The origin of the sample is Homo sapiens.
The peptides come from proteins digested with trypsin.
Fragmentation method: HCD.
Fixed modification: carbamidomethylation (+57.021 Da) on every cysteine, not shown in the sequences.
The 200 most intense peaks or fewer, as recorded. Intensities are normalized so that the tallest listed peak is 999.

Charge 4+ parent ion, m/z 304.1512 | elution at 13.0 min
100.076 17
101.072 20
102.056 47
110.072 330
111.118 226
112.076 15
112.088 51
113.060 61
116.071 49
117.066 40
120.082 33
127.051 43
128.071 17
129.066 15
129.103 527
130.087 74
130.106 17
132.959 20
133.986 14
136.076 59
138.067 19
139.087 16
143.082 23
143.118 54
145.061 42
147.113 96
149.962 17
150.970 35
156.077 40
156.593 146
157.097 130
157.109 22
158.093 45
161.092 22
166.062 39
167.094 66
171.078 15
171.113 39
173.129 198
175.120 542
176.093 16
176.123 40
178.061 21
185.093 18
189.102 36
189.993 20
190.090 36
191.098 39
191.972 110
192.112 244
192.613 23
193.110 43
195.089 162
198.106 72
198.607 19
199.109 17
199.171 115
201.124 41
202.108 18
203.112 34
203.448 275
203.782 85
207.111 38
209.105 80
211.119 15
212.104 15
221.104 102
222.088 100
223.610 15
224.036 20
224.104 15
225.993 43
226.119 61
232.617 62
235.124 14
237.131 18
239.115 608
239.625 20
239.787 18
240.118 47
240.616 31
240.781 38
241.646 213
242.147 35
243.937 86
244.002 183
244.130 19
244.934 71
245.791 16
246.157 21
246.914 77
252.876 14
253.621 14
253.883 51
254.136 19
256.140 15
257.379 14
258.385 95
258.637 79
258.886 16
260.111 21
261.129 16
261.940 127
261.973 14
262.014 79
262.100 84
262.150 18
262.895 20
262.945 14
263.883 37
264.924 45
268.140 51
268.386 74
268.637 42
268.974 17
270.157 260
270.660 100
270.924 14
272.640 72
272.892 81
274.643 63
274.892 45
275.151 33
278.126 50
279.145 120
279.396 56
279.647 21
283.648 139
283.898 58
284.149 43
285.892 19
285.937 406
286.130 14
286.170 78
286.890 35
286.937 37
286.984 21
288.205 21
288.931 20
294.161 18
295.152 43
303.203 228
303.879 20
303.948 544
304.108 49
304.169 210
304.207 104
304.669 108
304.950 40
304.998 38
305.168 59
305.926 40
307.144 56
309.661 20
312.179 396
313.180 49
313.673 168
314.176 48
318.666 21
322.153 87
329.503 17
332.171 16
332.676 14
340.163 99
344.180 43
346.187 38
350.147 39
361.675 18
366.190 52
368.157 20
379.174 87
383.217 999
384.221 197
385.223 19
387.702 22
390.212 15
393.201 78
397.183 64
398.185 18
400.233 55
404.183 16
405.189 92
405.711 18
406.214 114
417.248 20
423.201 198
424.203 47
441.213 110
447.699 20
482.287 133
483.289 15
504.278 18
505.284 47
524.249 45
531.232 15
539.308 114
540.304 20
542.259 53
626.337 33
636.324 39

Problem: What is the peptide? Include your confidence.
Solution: {"THTTM(ox)SGVAHR": 0.99}

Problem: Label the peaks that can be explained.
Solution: 175.120 is y1; 312.179 is y2; 156.593 is y2++; 383.217 is y3; 192.112 is y3++; 482.287 is y4; 241.646 is y4++; 539.308 is y5; 270.157 is y5++; 626.337 is y6; 313.673 is y6++; 239.115 is b2; 340.163 is b3; 441.213 is b4; 157.109 is y1-H2O; 158.093 is y1-NH3; 295.152 is y2-NH3; 366.190 is y3-NH3; 221.104 is b2-H2O; 322.153 is b3-H2O; 423.201 is b4-H2O; 212.104 is b4-H2O++; 524.249 is b5-CH4SO; 211.119 is a2; 117.066 is int. SG-CO; 127.051 is int. SG-H2O; 129.103 is int. GV-CO; 143.118 is int. VA-CO; 145.061 is int. SG; 157.097 is int. GV; 171.113 is int. VA; 209.105 is int. AH; 226.119 is int. SGV-H2O; 244.130 is int. SGV; 110.072 is immonium H; 112.088 is immonium R-NH3; 130.106 is int. GV-CO M+1; 176.123 is y1 M+1; 192.613 is y3++ M+1; 240.118 is b2 M+1; 242.147 is y4++ M+1; 270.660 is y5++ M+1; 313.180 is y2 M+1; 314.176 is y6++ M+1; 384.221 is y3 M+1; 385.223 is y3 M+2; 424.203 is b4-H2O M+1; 483.289 is y4 M+1

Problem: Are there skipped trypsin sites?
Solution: Zero.